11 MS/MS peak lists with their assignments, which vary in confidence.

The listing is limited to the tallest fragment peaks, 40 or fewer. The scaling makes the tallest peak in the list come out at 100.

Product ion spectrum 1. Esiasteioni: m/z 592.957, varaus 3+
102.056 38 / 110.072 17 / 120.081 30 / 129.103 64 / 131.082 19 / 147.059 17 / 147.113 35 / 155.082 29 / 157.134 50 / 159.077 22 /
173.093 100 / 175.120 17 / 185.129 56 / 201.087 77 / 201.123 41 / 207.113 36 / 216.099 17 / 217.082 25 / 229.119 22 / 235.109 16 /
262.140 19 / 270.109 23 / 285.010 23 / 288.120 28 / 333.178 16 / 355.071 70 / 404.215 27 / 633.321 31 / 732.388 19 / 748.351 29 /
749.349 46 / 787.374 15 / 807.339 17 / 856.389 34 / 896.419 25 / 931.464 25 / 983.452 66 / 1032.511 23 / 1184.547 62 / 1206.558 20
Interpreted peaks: y1+ +K at 147.113, y8+ at 931.464, y9+ +T at 1032.511, y10+ +C[+71.0371] at 1206.558, b2+ +IA at 185.129, y1-H2O+ at 129.103, a2+ at 157.134, immonium E at 102.056, immonium H at 110.072
Best hit: IAVSEAC[+71.0371]TN[+0.9840]AVQHAYK
Posterior probability: 50%
Alternative assignments: IAVSEAC[+71.0371]TNAVQ[+0.9840]HAYK, 30%

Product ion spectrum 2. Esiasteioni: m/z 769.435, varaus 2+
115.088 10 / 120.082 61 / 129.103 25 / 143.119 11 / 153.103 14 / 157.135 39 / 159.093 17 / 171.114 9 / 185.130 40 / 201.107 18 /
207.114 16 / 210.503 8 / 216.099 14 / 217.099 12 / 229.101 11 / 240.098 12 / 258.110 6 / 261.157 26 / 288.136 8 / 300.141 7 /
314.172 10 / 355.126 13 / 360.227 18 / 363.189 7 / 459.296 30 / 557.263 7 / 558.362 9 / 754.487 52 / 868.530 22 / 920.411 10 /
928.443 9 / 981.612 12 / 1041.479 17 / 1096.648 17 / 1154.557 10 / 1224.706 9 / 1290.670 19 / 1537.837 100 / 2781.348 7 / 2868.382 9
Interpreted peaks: y2+ +NK at 261.157, y3+ +V at 360.227, y4+ +V at 459.296, y5+ +V at 558.362, y7+ +PV at 754.487, y8+ +N at 868.530, y9+ +L at 981.612, y10+ +N(deam) at 1096.648, y11+ +Q at 1224.706, b2+ +AL at 185.130, b3+ +E at 314.172, b5+ +QN(deam) at 557.263, y1-H2O+ at 129.103, a2+ at 157.135
Best hit: ALEQN(deam)LNPVVVVNK
Posterior probability: 99%

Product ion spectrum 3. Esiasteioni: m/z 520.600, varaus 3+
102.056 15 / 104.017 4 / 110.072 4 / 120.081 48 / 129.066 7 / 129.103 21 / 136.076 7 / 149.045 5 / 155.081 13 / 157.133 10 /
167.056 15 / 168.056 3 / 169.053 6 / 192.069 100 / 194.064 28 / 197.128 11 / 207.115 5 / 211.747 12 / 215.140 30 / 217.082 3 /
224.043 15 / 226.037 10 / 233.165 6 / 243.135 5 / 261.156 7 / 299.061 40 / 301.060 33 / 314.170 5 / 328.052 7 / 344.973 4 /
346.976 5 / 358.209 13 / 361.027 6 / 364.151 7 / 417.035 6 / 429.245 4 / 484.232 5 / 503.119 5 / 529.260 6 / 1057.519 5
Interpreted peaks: y2+ +NK at 261.156, y3+ +P at 358.209, y4+ +A at 429.245, y9+ at 1057.519, y9++ at 529.260, b2+ +EI at 243.135, y1-H2O+ at 129.103, a1+ at 102.056, a2+ at 215.140, FSE internal at 364.151, FQHA internal at 484.232, immonium H at 110.072, immonium F at 120.081
Best hit: EIIFSEFQHAPNK
Posterior probability: 80%

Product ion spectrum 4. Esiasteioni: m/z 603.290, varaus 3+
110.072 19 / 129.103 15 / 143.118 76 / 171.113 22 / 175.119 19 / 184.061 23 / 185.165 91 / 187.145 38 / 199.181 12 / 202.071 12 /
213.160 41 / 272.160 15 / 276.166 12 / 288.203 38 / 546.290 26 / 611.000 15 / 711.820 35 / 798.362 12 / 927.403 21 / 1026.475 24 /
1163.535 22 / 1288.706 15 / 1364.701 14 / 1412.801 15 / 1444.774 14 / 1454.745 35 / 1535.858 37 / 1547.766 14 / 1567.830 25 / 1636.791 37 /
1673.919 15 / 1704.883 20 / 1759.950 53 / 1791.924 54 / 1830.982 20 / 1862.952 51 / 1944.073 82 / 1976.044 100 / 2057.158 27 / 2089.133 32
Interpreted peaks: none
Best hit: no confident match

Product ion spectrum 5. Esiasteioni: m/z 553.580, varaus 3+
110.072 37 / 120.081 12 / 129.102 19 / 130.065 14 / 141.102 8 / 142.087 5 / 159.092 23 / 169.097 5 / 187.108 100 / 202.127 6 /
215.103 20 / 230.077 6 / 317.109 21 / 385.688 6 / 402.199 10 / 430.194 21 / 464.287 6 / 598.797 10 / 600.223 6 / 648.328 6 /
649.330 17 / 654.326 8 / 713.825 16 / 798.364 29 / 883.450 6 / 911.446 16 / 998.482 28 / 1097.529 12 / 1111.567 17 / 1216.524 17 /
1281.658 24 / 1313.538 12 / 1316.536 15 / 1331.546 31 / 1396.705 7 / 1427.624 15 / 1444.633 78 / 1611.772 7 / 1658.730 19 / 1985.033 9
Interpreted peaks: none
Best hit: no reliable match

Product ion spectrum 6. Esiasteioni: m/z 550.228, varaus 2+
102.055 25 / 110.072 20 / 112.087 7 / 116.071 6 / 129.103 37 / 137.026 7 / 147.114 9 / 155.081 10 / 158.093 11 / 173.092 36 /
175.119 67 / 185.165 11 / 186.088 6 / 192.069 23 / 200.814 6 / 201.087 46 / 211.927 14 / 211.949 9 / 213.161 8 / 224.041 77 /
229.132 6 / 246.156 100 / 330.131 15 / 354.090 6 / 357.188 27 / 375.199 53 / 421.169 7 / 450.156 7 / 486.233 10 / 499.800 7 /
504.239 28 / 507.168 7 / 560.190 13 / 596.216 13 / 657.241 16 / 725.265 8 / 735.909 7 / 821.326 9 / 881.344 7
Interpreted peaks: y1+ +R at 175.119, y2+ +A at 246.156, y3+ +E at 375.199, y4+ +E at 504.239, y5+ +E(al) at 657.241, b2+ +AE at 201.087, b3+ +E at 330.131, b5+ +IE(al) at 596.216, b6+ +E at 725.265, y1-NH3+ at 158.093, y2-NH3+ at 229.132, y3-H2O+ at 357.188, y4-H2O+ at 486.233, a2+ at 173.092, immonium E at 102.055, immonium R-NH3 at 112.087
Best hit: AEEIEEEAR with an aluminium ion in place of three protons (+23.958 Da) (unlocalised)
Posterior probability: 90%

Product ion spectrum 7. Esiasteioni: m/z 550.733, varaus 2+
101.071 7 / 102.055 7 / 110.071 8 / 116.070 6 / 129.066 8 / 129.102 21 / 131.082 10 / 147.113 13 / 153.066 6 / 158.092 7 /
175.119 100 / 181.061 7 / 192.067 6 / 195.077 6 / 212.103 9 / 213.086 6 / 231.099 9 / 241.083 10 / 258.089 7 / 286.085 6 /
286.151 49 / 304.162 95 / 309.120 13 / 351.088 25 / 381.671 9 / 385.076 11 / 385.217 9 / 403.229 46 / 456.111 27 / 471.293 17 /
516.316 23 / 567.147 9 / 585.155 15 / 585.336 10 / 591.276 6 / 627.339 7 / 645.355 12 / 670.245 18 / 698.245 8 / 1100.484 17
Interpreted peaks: y1+ +R at 175.119, y2+ +E at 304.162, y3+ +V at 403.229, y4+ +L at 516.316, y5+ +E at 645.355, b3+ +E[+23.9581]C[+71.0371]Q at 456.111, b4+ +E at 585.155, b5+ +L at 698.245, y1-NH3+ at 158.092, y2-H2O+ at 286.151, y3-H2O+ at 385.217, y5-H2O+ at 627.339, b4-H2O+ at 567.147, a5+ at 670.245, immonium Q at 101.071, immonium E at 102.055
Best hit: EC(pam)QELVER + an aluminium ion in place of three protons (+23.958 Da) (site open)
Posterior probability: 40%

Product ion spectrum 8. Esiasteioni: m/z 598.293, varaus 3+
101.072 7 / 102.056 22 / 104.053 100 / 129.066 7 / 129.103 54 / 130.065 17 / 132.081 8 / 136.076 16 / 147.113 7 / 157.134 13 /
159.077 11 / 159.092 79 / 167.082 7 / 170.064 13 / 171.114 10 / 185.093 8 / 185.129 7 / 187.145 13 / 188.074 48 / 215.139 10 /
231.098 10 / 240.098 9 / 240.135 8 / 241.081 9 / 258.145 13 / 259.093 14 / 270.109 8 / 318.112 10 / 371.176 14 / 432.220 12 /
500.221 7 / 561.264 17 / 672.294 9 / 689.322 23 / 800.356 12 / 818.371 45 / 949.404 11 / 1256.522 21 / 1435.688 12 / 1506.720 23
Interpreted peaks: y1+ +K at 147.113, b2+ +EQ(deam) at 259.093, y1-H2O+ at 129.103, y2-NH3+ at 258.145, b2-H2O+ at 241.081, a1+ at 102.056, a2+ at 231.098, immonium Q at 101.072, immonium Y at 136.076
Best hit: EQ(deam)YPKADEEVLTNQK
Posterior probability: 35%
Alternative assignments: EQYPKADEEVLTN(deam)QK, 10%; EQYPKADEEVLTNQ(deam)K, 5%

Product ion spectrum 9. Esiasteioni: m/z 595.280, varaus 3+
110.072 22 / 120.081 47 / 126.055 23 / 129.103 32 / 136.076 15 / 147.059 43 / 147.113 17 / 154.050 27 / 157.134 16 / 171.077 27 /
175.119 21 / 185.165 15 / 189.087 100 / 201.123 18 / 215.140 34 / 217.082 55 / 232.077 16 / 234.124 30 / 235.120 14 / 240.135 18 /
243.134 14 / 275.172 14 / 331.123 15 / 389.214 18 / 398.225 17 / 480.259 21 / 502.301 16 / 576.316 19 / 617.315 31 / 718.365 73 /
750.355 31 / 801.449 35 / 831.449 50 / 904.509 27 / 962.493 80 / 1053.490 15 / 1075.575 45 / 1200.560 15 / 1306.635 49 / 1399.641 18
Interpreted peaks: none
Best hit: no reliable match

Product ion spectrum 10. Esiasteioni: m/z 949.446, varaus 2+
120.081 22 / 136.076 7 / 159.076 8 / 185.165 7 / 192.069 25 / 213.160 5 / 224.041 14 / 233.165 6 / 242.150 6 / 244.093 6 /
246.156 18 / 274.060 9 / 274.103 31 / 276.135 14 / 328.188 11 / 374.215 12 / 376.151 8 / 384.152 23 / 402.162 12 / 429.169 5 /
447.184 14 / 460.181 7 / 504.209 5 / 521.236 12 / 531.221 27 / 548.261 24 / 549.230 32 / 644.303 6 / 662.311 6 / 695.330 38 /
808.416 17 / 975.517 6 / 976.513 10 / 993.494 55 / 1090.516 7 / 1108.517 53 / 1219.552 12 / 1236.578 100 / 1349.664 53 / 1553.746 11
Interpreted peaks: y2+ +GR[+14.0157] at 246.156, y3+ +Q at 374.215, y4+ +C[+71.0371] at 548.261, y5+ +F at 695.330, y6+ +I at 808.416, y8+ +GQ at 993.494, y9+ +D at 1108.517, y10+ +Q at 1236.578, y11+ +I at 1349.664, y13+ +GF at 1553.746, b2+ +TG at 159.076, b3+ +D at 274.103, b5+ +AG at 402.162, b6+ +F at 549.230, b7+ +I at 662.311, y9-H2O+ at 1090.516, y10-NH3+ at 1219.552, b5-H2O+ at 384.152, b6-H2O+ at 531.221, b7-H2O+ at 644.303, a6+ at 521.236, IQ internal at 242.150, QD internal at 244.093, AGF internal at 276.135, immonium F at 120.081
Best hit: TGDAGFIQDGQIFC[+71.0371]QGR[+14.0157]
Posterior probability: 40%

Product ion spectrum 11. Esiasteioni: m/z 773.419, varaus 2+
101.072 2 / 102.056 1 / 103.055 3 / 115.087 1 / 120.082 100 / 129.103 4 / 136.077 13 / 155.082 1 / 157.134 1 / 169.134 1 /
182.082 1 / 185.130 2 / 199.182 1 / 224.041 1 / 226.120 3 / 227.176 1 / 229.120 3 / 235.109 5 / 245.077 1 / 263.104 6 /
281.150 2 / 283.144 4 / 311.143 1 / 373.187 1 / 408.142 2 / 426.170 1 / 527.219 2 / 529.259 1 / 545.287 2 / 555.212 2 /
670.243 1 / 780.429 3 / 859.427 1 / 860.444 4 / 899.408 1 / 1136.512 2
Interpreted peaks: none
Best hit: not identified

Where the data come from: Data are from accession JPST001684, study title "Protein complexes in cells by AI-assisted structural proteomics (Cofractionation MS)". Source organism: Bacillus subtilis subsp. subtilis str. 168. Enzyme: trypsin. The measurements were made on Q Exactive.